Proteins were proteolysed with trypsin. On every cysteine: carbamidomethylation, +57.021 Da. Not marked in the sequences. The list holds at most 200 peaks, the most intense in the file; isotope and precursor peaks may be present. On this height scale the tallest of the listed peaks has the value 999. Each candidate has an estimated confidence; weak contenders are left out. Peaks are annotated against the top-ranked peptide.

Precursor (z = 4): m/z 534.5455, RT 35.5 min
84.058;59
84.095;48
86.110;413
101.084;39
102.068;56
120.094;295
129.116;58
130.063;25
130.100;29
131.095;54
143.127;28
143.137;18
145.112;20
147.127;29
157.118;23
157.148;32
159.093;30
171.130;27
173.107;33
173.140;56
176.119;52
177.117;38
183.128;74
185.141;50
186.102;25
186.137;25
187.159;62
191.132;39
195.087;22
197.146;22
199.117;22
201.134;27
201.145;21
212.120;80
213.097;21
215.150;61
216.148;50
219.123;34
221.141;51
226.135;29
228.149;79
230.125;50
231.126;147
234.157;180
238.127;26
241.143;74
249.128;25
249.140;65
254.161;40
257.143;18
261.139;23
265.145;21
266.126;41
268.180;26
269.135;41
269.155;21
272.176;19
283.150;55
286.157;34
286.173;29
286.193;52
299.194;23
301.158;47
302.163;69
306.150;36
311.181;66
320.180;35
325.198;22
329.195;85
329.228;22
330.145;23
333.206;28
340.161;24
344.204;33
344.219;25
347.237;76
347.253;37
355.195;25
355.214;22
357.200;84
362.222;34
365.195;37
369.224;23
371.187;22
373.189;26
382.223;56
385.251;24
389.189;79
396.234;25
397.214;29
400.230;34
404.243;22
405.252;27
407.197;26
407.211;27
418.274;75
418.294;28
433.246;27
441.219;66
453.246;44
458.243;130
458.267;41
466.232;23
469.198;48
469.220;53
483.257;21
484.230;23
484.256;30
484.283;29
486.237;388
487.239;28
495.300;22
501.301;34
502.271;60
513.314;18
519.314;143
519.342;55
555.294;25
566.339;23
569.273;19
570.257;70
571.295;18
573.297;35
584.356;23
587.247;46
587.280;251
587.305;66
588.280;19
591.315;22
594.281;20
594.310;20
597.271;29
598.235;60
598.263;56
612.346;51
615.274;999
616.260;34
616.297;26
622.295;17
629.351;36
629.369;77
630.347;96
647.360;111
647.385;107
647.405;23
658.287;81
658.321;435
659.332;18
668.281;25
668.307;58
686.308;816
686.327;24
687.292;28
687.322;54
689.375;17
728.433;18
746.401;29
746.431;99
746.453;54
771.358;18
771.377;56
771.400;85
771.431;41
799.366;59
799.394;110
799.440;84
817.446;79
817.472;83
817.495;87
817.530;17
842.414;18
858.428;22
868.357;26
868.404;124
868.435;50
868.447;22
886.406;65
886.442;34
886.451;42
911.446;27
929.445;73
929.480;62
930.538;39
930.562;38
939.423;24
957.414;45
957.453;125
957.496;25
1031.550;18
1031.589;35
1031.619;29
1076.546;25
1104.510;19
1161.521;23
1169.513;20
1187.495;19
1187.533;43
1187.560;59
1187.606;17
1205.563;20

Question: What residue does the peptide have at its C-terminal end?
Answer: Lysine [K].

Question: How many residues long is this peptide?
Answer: 20 residues long.

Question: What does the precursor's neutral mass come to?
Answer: Taking the proton mass 1.00728 off the m/z and then multiplying by 4 gives 2134.153 Da.

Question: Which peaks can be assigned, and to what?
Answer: 347.237 [y3] | 418.274 [y4] | 519.314 [y5] | 647.360 [y6] | 746.431 [y7] | 817.472 [y8] | 930.562 [y9] | 1031.589 [y10] | 286.157 [b2] | 357.200 [b3] | 486.237 [b4] | 615.274 [b5] | 686.308 [b6] | 799.394 [b7] | 886.406 [b8] | 957.453 [b9] | 1104.510 [b10] | 1205.563 [b11] | 329.228 [y3-H2O] | 501.301 [y5-H2O] | 502.271 [y5-NH3] | 629.369 [y6-H2O] | 630.347 [y6-NH3] | 728.433 [y7-H2O] | 799.440 [y8-H2O] | 400.230 [y8-H2O²⁺] | 269.135 [b2-NH3] | 340.161 [b3-NH3] | 469.198 [b4-NH3] | 597.271 [b5-H2O] | 598.235 [b5-NH3] | 668.307 [b6-H2O] | 868.404 [b8-H2O] | 939.423 [b9-H2O] | 1187.560 [b11-H2O] | 594.281 [b11-H2O²⁺] | 686.327 [b13-H2O²⁺] | 886.451 [b17-NH3²⁺] | 129.116 [a1] | 329.195 [a3] | 587.280 [a5] | 658.321 [a6] | 771.400 [a7] | 858.428 [a8] | 929.480 [a9] | 1076.546 [a10] | 249.128 [internal-FT] | 286.173 [internal-TLA] | 306.150 [internal-SAF] | 407.197 [internal-SAFT] | 433.246 [internal-AFTL] | 487.239 [b4 isotope] | 588.280 [a5 isotope] | 659.332 [a6 isotope] | 687.322 [b6 isotope]

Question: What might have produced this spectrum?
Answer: REAEEAISAFTLAVQTALSK (99%)